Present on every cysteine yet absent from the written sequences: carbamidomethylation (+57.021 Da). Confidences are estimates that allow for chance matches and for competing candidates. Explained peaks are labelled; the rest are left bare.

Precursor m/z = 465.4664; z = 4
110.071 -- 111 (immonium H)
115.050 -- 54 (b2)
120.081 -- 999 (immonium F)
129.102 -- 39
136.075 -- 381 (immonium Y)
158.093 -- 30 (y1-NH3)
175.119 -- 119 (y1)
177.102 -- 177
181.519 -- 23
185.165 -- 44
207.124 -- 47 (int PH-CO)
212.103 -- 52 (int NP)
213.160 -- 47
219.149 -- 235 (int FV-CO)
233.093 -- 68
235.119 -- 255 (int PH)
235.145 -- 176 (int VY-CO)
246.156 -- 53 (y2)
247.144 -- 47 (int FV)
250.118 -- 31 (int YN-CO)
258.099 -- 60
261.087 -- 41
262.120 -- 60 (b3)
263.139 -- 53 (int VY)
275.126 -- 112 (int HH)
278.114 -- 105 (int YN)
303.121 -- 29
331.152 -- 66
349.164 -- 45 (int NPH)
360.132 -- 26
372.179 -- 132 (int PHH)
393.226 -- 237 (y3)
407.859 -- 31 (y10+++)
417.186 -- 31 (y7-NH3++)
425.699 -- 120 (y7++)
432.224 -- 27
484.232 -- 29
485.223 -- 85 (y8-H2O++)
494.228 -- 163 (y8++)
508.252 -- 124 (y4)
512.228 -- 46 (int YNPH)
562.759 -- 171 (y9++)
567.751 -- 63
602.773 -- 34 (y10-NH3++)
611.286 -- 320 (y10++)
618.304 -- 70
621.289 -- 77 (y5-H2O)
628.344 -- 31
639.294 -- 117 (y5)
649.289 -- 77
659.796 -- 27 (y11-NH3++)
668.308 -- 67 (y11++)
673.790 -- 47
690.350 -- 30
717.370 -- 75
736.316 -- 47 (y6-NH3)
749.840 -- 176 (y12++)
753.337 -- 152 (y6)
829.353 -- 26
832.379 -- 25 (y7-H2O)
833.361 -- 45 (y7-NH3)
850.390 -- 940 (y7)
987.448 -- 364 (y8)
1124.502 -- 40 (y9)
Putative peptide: GGFVYNPHHPNMDFAR
Est. probability: 0.99
Not ruled out: none
Modified residues: none | Formula: C84H115N25O22S | Cleavages seen: 14 of 15 | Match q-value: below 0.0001 | Taxon: Toxoplasma gondii | Precursor neutral mass: 1857.836 Da

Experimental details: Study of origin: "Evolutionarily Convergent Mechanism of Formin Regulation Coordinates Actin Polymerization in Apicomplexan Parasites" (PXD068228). Species of origin: Toxoplasma gondii ME49. Sample details: strain: ME49; extract: in-gel tryptic digest. Peptides were generated by digestion with trypsin. Instrument used: Orbitrap Eclipse.